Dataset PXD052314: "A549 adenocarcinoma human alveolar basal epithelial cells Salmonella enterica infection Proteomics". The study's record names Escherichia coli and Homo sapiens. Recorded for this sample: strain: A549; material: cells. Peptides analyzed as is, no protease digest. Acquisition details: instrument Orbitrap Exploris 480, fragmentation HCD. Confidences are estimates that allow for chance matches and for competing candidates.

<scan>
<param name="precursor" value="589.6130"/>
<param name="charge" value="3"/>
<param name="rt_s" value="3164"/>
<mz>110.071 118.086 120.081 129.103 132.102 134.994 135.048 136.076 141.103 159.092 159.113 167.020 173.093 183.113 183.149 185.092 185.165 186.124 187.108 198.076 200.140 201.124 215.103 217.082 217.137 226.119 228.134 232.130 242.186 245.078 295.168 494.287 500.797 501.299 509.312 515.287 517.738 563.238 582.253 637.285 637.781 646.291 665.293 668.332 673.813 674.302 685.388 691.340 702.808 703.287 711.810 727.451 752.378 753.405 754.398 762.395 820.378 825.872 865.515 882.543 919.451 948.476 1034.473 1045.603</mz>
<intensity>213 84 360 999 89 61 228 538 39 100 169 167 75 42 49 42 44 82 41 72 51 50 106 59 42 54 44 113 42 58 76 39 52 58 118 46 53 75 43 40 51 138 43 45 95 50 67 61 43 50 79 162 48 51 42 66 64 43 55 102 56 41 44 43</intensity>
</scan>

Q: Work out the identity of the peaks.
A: 118.086 is y1, 215.103 is y2-NH3, 232.130 is y2, 517.738 is b9^2+, 563.238 is b5, 582.253 is b10^2+, 637.285 is b11-H2O^2+, 637.781 is b11-NH3^2+, 646.291 is b11^2+, 674.302 is b6-NH3, 691.340 is b6, 702.808 is b12-H2O^2+, 703.287 is b12-NH3^2+, 711.810 is b12^2+, 820.378 is b7, 919.451 is b8, 1034.473 is b9

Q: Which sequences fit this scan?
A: GRMSMKEVDEQMLNV
Confidence in the match: 0.99

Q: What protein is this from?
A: Tubulin beta-4B chain (TUBB4B, P68371, Homo sapiens), residues 319 to 333 (shared; other genes: 3).

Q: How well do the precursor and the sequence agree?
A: Calculation gives m/z 589.6126, hence an error of +0.6 ppm.